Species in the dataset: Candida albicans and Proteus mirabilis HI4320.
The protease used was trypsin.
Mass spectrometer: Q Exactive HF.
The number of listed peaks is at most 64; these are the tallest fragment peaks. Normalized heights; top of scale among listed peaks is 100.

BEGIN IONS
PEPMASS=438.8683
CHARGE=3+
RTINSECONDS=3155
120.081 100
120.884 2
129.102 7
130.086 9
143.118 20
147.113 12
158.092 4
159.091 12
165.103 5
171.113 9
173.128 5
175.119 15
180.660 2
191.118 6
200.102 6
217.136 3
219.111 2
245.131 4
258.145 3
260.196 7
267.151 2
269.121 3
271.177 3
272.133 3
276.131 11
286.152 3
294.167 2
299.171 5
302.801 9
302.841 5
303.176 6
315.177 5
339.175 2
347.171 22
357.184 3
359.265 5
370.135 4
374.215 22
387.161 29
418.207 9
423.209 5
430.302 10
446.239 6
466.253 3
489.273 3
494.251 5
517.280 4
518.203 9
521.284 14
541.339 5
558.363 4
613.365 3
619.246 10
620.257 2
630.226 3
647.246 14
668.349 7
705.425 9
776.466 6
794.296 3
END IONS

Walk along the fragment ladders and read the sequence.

For precursor m/z 438.8683 and charge 3+: neutral mass 1313.583 Da.

y ladder, read from the C-terminal end, beginning with water plus a proton (19.018):
y1 175.119: +156.101 = R
y2 303.176: +128.057 = Q
y3 374.215: +71.039 = A
y4 521.284: +147.069 = F
y5 668.349: +147.065 = F
Delta (MH+ - last y): 646.24 = a gap, left open

The b ions, taken from the N-terminus, build up from a proton (1.007):
b2 272.133: +271.126 = tentatively D + R, order unknown
b3 387.161: +115.028 = D
b4 518.203: +131.042 = M
b5 647.246: +129.043 = E

These steps get as far as <gap 271.126>DMEFFAQR, leaving the gaps open.

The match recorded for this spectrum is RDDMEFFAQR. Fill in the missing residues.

- RD: calculated 271.128, observed 271.126
Peptide mass: 1313.582 Da (calculated).

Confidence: almost certain, 99%
Ion assignments: imm F at 120.081, y1-NH3 at 158.092, y1 at 175.119, int FA-CO at 191.118, int AQ at 200.102, int FA at 219.111, b2 at 272.133, y2-NH3 at 286.152, y2 at 303.176, int FAQ at 347.171, y3-NH3 at 357.184, b3-NH3 at 370.135, y3 at 374.215, b3 at 387.161, b4 at 518.203, y4 at 521.284, b5-NH3 at 630.226, b5 at 647.246, y5 at 668.349
Apparently also in the isolation window: VAFQAVIK, charge 2, m/z 438.27; its peaks: y1 at 147.113, b2 at 171.113, y2 at 260.196, y3 at 359.265, y4 at 430.302, b4 at 446.239, b5 at 517.280, y5 at 558.363, y6 at 705.425, y7 at 776.466